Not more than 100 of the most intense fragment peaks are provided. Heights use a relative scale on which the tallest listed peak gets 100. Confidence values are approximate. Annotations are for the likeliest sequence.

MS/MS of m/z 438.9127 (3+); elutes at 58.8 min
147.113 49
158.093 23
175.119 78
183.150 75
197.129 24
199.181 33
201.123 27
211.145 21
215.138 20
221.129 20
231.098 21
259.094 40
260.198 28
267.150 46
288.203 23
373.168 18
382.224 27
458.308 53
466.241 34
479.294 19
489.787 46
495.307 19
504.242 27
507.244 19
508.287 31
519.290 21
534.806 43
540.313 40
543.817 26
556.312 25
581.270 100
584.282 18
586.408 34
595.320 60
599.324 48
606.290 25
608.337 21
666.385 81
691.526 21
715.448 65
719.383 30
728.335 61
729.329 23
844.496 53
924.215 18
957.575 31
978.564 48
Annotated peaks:
m/z 158.093: y1-NH3
m/z 175.119: y1
m/z 201.123: a2
m/z 288.203: y2
m/z 458.308: y4
m/z 479.294: y8++
m/z 534.806: y9-H2O++
m/z 543.817: y9++
m/z 586.408: y5
m/z 599.324: y10-H2O++
m/z 608.337: y10++
m/z 715.448: y6
m/z 729.329: b6
m/z 844.496: y7
m/z 957.575: y8
Top candidate: VEELEEKGLIR
Assignment confidence: secure
Could also be: nothing close
Theoretical neutral mass: 1313.7191 Da; Share of listed intensity explained: 33%; Cleavages seen: 9 of 10; Protein match: Formin-like protein 1 (Fmnl1, Q9JL26); Protein's organism: Mus musculus; Neutral mass: 1313.716 Da; Order not fixed by the main ion series: G8-L9

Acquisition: The sample material stems from Mus musculus. The proteins underwent trypsin digestion. Instrument and fragmentation method: Orbitrap Exploris 480, HCD.